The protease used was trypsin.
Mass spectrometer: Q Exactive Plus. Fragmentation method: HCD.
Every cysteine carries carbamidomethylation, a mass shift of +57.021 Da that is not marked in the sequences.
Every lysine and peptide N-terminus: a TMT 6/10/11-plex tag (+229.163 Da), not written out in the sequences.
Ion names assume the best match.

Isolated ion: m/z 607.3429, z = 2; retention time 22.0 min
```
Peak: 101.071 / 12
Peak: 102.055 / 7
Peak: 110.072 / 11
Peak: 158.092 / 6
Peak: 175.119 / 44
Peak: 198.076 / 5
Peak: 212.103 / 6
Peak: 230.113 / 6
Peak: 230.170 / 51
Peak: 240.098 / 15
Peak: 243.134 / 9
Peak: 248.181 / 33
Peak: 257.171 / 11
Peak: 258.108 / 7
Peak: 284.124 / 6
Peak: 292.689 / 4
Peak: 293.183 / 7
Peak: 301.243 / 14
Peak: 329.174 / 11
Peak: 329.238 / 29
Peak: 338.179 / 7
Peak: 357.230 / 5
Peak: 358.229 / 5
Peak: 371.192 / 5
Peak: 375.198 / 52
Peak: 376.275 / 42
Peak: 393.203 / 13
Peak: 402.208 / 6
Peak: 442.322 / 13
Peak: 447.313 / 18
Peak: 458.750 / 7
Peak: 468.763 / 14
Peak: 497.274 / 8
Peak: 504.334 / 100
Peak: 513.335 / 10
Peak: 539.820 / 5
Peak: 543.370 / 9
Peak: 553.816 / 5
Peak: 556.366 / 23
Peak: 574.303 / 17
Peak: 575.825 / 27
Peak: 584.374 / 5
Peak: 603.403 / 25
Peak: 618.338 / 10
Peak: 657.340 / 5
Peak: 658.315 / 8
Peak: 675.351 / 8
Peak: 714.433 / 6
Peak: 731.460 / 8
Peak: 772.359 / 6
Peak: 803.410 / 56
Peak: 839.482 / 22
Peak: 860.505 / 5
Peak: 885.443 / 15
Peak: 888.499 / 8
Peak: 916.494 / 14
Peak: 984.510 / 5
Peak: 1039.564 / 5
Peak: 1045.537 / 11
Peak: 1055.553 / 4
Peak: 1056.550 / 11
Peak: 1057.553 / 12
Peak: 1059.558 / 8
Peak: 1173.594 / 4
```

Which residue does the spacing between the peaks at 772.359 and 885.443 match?
The spacing comes out at 113.084. That corresponds to leucine or isoleucine (L/I), residue mass 113.084.

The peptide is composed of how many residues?
A total of 9 residues.

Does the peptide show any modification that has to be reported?
No, none to report.

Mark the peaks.
y(1) (175.12) | y(3) (375.20) | y(6) (658.32) | y(7) (772.36) | y(8) (885.44) | b(1) (329.24) | b(2) (442.32) | b(3) (556.37) | b(6) (839.48) | b(8) (1039.56) | y(1)-NH3 (158.09) | a(1) (301.24) | internal-ADA (258.11) | internal-PAD (284.12) | E immonium (102.06) | whole tag (230.17)

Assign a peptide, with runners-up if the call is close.
VINPADAER (firm)